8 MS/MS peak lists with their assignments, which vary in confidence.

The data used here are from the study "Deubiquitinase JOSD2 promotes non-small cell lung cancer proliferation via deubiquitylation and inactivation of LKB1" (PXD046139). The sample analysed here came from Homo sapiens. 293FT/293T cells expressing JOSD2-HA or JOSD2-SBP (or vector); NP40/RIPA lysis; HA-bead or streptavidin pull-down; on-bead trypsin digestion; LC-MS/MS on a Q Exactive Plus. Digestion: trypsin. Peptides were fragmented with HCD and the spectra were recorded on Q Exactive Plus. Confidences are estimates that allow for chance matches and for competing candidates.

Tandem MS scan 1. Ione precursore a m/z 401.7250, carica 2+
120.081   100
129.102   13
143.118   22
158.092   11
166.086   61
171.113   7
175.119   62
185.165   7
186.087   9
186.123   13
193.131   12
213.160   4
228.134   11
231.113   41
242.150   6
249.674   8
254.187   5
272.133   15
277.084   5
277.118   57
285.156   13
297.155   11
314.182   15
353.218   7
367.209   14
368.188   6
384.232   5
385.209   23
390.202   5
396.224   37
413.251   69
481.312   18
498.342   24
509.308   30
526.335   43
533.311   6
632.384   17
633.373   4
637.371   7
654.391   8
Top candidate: KGQVIQ(-17.03)F
Match confidence: 0.75
Alternatives: other (0.25)
What each peak is: F immonium (120.081) | int(GQ-CO) (158.092) | y1 (166.086) | int(VI-CO) (185.165) | int(GQ) (186.087) | b2 (186.123) | int(VI) (213.160) | int(QV) (228.134) | y2 (277.118) | int(GQV) (285.156) | b3-NH3 (297.155) | b3 (314.182) | y3 (390.202) | b4-NH3 (396.224) | b4 (413.251) | a5 (498.342) | b5-NH3 (509.308) | b5 (526.335) | b6 (637.371)

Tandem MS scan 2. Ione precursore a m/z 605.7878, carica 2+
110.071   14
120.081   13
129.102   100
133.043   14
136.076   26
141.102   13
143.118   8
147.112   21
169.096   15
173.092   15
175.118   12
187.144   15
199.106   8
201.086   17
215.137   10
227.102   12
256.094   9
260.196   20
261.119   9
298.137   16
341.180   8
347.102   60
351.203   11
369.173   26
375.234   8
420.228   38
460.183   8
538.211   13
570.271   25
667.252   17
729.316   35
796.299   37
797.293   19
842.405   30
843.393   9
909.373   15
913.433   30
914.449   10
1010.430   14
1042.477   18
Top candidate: APEALGD(-18.01)EDGVR
Match confidence: 0.30
Alternatives: APEALGDED(-18.01)GVR (0.30); APEALGDE(-18.01)DGVR (0.25); other (0.15)
Same sequence; the site is what is uncertain.
Protein match: Josephin-2 (JOSD2, Q8TAC2)
What each peak is (best match): a2 (141.102) | b2 (169.096) | y1 (175.118) | b3 (298.137) | a4 (341.180) | b4 (369.173) | y11++ (570.271) | y7 (729.316) | y8 (842.405) | y9 (913.433) | y10 (1042.477)

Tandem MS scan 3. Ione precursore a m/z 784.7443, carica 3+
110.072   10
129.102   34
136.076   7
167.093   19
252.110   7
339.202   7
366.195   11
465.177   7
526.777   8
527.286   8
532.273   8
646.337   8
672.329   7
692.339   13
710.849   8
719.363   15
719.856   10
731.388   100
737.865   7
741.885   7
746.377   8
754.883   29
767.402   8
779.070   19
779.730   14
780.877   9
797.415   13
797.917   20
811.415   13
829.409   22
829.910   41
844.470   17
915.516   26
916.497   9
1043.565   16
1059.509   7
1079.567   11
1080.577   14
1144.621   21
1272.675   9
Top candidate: H(+57.02)GYEKPTPIQTQAIPAIMSGR
Match confidence: 0.25
Alternatives: (+57.02)-HGYEKPTPIQTQAIPAIMSGR (0.15); other (0.60)
Same sequence; the site is what is uncertain.
What each peak is (best match): H immonium (110.072) | Y immonium (136.076) | a1 (167.093) | b2 (252.110) | int(PIQ) (339.202) | y7++ (366.195) | b9-NH3++ (532.273) | b11-H2O++ (646.337) | b12-NH3++ (710.849) | b12++ (719.363) | y7 (731.388) | b13-NH3++ (746.377) | b13++ (754.883) | p-NH3+++ (779.070) | b14++ (811.415) | y8 (844.470) | y9 (915.516) | y10 (1043.565) | y20++ (1079.567) | y11 (1144.621) | y12 (1272.675)

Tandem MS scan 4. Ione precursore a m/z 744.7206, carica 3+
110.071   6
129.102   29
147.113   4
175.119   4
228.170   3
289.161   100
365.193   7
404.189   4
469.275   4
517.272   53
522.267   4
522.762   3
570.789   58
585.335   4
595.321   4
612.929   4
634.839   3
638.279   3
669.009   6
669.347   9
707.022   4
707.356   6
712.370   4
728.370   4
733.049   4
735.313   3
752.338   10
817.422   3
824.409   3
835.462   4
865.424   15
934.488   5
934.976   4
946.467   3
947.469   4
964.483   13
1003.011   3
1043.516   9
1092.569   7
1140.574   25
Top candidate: INHSN(+0.98)NAIVKPPEMTPQAAAK
Match confidence: 0.65
Alternatives: INHSNN(+0.98)AIVKPPEMTPQAAAK (0.30)
Same sequence; the site is what is uncertain.
Protein match: Splicing regulatory glutamine/lysine-rich protein 1 (SREK1, Q8WXA9)
What each peak is (best match): H immonium (110.071) | y1-H2O (129.102) | y1 (147.113) | int(VK) (228.170) | b3 (365.193) | y10++ (522.267) | y11++ (570.789) | y6 (585.335) | b11++ (595.321) | y12++ (634.839) | y19+++ (669.009) | y7-NH3 (669.347) | y20+++ (707.022) | y20+++ M+1 (707.356) | b7-NH3 (735.313) | b7 (752.338) | y8 (817.422) | b15++ (824.409) | b8 (865.424) | y18++ (934.488) | y9 (946.467) | b9-NH3 (947.469) | b9 (964.483) | y19++ (1003.011) | y10 (1043.516) | b10 (1092.569) | y11 (1140.574)

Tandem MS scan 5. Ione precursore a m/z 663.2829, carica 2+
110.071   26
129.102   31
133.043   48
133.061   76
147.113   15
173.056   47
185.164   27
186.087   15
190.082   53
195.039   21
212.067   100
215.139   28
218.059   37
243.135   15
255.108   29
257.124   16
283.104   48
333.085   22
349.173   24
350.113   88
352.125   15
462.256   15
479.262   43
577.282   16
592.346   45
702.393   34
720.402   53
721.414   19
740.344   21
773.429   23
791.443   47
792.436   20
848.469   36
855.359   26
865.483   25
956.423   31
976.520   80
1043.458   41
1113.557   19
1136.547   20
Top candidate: N(-17.03)NASTDYDLSDK
Match confidence: 0.20
Alternatives: NN(-17.03)ASTDYDLSDK (0.20); other (0.60)
Same sequence; the site is what is uncertain.
What each peak is (best match): y1-H2O (129.102) | y1 (147.113) | b2-NH3 (195.039) | b2 (212.067) | a3 (255.108) | b3 (283.104) | y3 (349.173) | b4-H2O (352.125) | y4 (462.256) | y5 (577.282) | y6 (740.344) | y8 (956.423) | y9 (1043.458)

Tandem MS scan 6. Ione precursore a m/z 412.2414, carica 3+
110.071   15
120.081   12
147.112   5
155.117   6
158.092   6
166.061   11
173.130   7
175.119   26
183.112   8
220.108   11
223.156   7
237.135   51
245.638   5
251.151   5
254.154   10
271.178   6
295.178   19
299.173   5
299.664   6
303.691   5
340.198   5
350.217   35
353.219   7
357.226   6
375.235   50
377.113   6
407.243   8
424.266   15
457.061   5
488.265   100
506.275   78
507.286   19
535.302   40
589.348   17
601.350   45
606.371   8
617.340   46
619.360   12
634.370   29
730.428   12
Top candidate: no confident match

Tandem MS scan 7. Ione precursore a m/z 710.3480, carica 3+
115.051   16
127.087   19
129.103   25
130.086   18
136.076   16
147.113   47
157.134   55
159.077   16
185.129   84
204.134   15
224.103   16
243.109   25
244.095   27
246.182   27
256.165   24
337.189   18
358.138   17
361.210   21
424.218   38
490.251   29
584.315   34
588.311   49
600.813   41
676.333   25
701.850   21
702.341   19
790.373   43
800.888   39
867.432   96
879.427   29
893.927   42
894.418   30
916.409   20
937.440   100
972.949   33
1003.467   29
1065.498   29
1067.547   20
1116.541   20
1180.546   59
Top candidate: LAASGEGGLQELSGH(+57.02)FENQK
Match confidence: 0.25
Alternatives: LAASGEGGLQELSGHFE(+57.02)NQK (0.10); other (0.65)
Same sequence; the site is what is uncertain.
What each peak is (best match): int(GG) (115.051) | y1-H2O (129.103) | y1-NH3 (130.086) | y1 (147.113) | a2 (157.134) | int(AS) (159.077) | b2 (185.129) | int(NQ) (243.109) | int(EN) (244.095) | b3 (256.165) | y14++ (800.888) | b10-NH3 (867.432) | y16++ (893.927) | y17++ (937.440) | y18++ (972.949) | y8 (1003.467) | y9 (1116.541)

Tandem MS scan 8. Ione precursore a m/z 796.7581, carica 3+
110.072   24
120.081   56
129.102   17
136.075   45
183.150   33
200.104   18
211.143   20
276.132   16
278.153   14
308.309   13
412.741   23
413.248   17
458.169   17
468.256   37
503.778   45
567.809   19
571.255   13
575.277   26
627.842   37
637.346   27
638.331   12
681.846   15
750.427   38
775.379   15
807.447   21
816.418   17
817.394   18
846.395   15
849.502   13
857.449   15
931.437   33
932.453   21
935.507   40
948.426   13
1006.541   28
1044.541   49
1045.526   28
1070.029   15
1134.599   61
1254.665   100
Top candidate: (+26.02)-VGRPSNIGQAQPIIDQLAEEAR
Match confidence: 0.30
Alternatives: other (0.70)
What each peak is: int(PI-CO) (183.150) | int(QA) (200.104) | int(PI) (211.143) | b9++ (468.256) | b10++ (503.778) | b11++ (567.809) | y5 (575.277) | y11++ (627.842) | b6 (637.346) | b7 (750.427) | b8 (807.447) | y7 (816.418) | y8 (931.437) | b9 (935.507) | b10 (1006.541) | y9 (1044.541) | b11 (1134.599) | y11 (1254.665)